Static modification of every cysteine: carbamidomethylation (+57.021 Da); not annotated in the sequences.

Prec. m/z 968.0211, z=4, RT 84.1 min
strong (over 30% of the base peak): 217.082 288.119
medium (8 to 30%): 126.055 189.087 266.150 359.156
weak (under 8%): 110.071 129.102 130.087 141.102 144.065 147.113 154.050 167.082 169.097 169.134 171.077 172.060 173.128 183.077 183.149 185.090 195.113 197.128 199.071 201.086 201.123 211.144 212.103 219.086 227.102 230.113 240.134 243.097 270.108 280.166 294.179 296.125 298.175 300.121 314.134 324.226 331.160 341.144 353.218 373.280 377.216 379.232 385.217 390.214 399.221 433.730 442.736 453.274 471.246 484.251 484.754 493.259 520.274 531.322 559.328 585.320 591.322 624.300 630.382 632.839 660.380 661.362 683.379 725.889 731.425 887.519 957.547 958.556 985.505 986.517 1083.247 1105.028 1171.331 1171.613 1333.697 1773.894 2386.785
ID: SEAAPPAPPVTHSTPVTVSEPLLEKDFLAGVTQELIK
P(correct): 90%
Monoisotopic mass: 3868.0510 Da
Backbone bonds with an ion: 11 of 36
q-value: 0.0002
Neutral mass: 3868.055 Da
Residues the ladder does not order: S1-E2, P5-A7, P8-E20, P21-L28, G30-V31, Q33-E34
Assignments:
217.082	b2
288.119	b3
189.087	a2
359.156	b4
266.150	internal APP
314.134	internal SEP
270.108	b3-H2O
341.144	b4-H2O
169.134	internal PV-CO
958.556	y9
110.071	Imm-H
199.071	b2-H2O
280.166	internal PVT-H2O
129.102	y1-H2O
183.149	internal PL-CO
195.113	internal PP
887.519	y8
731.425	y6
141.102	internal AP-CO
331.160	a4
169.097	internal AP
957.547	y17²⁺
211.144	internal PL
147.113	y1
197.128	internal PV
240.134	internal AAP
399.221	internal TPVT
298.175	internal PVT
373.280	y3
130.087	y1-NH3
294.179	internal PPV
201.086	internal EA
630.382	y5
324.226	internal PLL
230.113	internal TQ
212.103	internal TQ-H2O
624.300	b7
183.077	internal EA-H2O
296.125	internal SEP-H2O
173.128	internal VT-CO
201.123	internal VT
227.102	internal EP

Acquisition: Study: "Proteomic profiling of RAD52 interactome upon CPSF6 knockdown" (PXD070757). The sample analysed here came from Homo sapiens. Sample conditions: strain: HEK293T; material: cells; genotype: control shRNA; treatment: RAD52-FLAG bait; extract: anti-FLAG immunoprecipitation. Enzyme: trypsin. MS/MS on Q Exactive, fragmentation by HCD.